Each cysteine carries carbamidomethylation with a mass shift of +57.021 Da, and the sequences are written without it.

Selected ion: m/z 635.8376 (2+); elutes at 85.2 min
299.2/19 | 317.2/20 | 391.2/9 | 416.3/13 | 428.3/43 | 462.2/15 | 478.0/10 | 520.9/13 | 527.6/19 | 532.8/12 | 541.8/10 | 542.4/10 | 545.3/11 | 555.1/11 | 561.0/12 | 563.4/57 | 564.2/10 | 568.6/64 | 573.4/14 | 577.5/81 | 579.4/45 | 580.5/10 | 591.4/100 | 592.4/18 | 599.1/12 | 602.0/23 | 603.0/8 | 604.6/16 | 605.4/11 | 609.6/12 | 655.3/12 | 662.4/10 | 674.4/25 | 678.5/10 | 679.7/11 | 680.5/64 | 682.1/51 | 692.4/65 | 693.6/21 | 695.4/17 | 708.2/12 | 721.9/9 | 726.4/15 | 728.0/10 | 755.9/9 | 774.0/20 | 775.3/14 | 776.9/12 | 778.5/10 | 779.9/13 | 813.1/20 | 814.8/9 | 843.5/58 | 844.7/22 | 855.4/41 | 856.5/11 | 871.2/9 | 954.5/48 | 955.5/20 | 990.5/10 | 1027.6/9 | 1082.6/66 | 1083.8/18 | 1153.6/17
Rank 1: DKALYTYVQAV (confidence 0.99)
Monoisotopic mass: 1269.6605 Da
Share of listed intensity explained: 56%
Bond coverage: 8 of 10
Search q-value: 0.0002
Source protein: Large ribosomal subunit protein eL31 (rpl31, Q9URX6)
Residues: 89-99
Organism: Schizosaccharomyces pombe
Observed mass: 1269.661 Da
Peak annotations: 317.2 = y3 | 416.3 = y4 | 579.4 = y5 | 680.5 = y6 | 843.5 = y7 | 1027.6 = y9 | 428.3 = b4 | 591.4 = b5 | 692.4 = b6 | 855.4 = b7 | 954.5 = b8 | 1082.6 = b9 | 1153.6 = b10 | 577.5 = b10++ | 299.2 = y3-H2O | 662.4 = y6-H2O | 674.4 = b6-H2O | 580.5 = y5 isotope | 592.4 = b5 isotope | 693.6 = b6 isotope | 856.5 = b7 isotope | 955.5 = b8 isotope | 1083.8 = b9 isotope

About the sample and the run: Organism: Schizosaccharomyces pombe OY26. The sample was digested using Asp-N. Setup: LTQ Orbitrap Elite, CID. Fragments were measured at unit resolution, so match them within 0.5 m/z.